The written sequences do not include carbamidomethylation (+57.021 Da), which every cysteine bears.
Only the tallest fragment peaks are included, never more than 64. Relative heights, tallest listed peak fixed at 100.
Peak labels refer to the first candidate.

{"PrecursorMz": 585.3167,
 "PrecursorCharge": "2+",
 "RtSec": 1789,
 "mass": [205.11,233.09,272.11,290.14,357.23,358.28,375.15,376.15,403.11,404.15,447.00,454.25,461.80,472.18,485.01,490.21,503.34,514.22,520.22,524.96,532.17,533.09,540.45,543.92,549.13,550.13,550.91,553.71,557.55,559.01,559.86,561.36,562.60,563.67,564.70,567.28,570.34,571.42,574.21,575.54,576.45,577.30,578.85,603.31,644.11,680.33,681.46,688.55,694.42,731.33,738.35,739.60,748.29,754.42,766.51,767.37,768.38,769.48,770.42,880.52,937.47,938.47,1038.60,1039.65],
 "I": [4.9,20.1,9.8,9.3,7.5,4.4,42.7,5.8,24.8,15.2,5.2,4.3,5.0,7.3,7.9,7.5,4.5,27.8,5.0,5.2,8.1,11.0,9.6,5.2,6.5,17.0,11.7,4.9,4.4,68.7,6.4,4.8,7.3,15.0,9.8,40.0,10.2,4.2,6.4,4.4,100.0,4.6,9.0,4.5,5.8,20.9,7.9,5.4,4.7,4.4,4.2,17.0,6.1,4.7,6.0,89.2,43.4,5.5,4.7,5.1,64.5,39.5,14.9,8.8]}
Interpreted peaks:
576.45: parent-H2O²⁺
767.37: y(7)
937.47: y(9)
768.38: y(7) iso1
375.15: a(4) or y(7)-H2O²⁺
567.28: y(5)
938.47: y(9) iso1
403.11: b(4)
680.33: y(6)
233.09: b(2)
404.15: y(4)
1038.60: y(10)
272.11: b(3)-H2O
290.14: b(3)
1039.65: y(10) iso1
681.46: y(6) iso1
490.21: b(5)
472.18: b(5)-H2O
748.29: b(7)-H2O
880.52: y(8)
205.11: a(2)
603.31: b(6)
738.35: a(7)
Candidate sequences:
- MTGISLYSVAK: 0.99
Elemental formula: C52H88N12O16S
Precursor mass error: +2.3 ppm
Share of listed intensity explained: 61%
Backbone bonds with an ion: 7 of 10
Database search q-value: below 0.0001
Protein match: Dihydroxyacetone kinase (B2M23_10075, A0AAC9QUE5)
Taxon: Eubacterium limosum
Order not fixed by the main ion series: S8-K11

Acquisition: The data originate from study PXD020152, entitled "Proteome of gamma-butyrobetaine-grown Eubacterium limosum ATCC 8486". The sample material stems from Eubacterium limosum. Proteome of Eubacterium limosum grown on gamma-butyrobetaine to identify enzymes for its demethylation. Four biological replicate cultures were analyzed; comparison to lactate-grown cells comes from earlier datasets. Conditions of this sample: strain: ATCC 8486; genome: CP019962.1; material: cells; treatment: gamma-butyrobetaine as growth substrate; dose: 50 mM; medium: defined anaerobic low salt medium. Protease: trypsin. Spectrometer: Orbitrap Fusion. Fragments were measured at unit resolution, so match them within 0.5 m/z.